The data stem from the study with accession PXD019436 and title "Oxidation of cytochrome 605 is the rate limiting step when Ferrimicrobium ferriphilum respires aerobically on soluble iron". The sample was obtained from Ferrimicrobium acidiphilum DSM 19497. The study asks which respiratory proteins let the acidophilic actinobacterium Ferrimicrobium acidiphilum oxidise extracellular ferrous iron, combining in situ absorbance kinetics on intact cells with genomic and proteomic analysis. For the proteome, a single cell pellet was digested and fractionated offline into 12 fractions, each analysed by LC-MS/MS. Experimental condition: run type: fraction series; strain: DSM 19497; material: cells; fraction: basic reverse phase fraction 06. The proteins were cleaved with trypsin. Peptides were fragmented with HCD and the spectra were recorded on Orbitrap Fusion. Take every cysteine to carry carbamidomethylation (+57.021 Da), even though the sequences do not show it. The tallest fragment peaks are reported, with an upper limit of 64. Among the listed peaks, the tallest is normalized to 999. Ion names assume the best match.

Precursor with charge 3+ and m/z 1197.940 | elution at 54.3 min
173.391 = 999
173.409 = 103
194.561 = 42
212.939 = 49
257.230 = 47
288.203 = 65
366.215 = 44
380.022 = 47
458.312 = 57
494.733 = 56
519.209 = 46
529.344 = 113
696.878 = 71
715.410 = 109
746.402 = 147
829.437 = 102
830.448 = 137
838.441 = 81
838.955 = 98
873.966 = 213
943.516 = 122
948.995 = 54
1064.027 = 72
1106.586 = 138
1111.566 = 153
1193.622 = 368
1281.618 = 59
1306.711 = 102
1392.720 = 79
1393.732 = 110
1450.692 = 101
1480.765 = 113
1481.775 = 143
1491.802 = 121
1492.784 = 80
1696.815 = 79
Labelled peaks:
m/z 288.20: y2
m/z 458.31: y4
m/z 529.34: y5
m/z 696.88: b12^2
m/z 715.41: y7
m/z 746.40: b13^2
m/z 830.45: y8
m/z 838.44: b15-H2O^2
m/z 873.97: b16-H2O^2
m/z 943.52: y9
m/z 1106.59: y10
m/z 1111.57: b9
m/z 1193.62: y11
m/z 1306.71: y12
m/z 1392.72: b12
m/z 1393.73: y13
m/z 1480.77: y14
m/z 1481.78: y14+i
m/z 1491.80: b13
m/z 1696.82: y16
Rank 1: HLPGIW[Dioxidation]FLDPALVTTAMSESSISYLDGEAGILR
P(correct): 0.35
Observed mass: 3590.798 Da